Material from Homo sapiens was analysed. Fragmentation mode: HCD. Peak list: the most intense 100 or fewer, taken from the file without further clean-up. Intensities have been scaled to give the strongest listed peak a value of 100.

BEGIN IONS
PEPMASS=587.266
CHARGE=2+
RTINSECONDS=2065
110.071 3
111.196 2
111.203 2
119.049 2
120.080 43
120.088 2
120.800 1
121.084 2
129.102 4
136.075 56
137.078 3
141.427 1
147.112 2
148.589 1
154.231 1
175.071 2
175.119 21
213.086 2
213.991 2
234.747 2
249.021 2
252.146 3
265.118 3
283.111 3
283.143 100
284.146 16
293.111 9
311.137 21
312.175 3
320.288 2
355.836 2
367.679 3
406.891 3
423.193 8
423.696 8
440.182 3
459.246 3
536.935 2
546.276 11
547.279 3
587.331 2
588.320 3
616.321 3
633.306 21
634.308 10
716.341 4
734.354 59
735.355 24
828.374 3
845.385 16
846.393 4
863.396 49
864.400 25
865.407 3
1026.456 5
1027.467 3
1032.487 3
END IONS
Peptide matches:
1. FYETSSFHR, probability 0.99
PTMs: none
Chemical formula: C54H72N14O16
Intensity explained: 91%
Backbone bonds with an ion: 8 of 8
Protein: Lecithin retinol acyltransferase (LRAT, O95237)
Protein positions: 39-47
Species: Homo sapiens
Precursor neutral mass: 1172.517 Da
Order taken from the database: none
Marked peaks:
  110.071 imm(H)
  120.080 imm(F)
  121.084 imm(F) isotope
  136.075 imm(Y)
  137.078 imm(Y) isotope
  175.071 int SS
  175.119 y1
  265.118 int YE-CO
  283.143 a2
  284.146 a2 isotope
  293.111 int YE
  311.137 b2
  312.175 y2
  367.679 y6 2+
  423.193 y7-H2O 2+
  423.696 y7-H2O 2+ isotope
  440.182 b3
  459.246 y3
  546.276 y4
  547.279 y4 isotope
  633.306 y5
  634.308 y5 isotope
  716.341 y6-H2O
  734.354 y6
  735.355 y6 isotope
  845.385 y7-H2O
  846.393 y7-H2O isotope
  863.396 y7
  864.400 y7 isotope
  865.407 y7 2nd isotope
  1026.456 y8
  1027.467 y8 isotope